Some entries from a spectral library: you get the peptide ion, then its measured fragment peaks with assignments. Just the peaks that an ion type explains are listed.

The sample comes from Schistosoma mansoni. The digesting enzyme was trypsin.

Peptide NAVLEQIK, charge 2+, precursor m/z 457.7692
72.082	57	imm V
84.045	23	imm E-H2O
84.081	25	imm K-NH3
86.097	100	imm L/I
87.056	15	a1
102.055	9	imm E
129.102	51	y1-H2O
130.086	4	y1-NH3
147.113	7	y1
158.093	38	a2
186.087	17	b2
260.197	2	y2
268.130	2	b3-NH3
285.156	10	b3
371.193	16	LEQ internal
371.230	4	y3-NH3
388.257	3	y3
470.262	3	VLEQ internal
499.288	3	y4-H2O
517.299	7	y4
630.381	31	y5
729.449	8	y6
Confidence: secure, 99%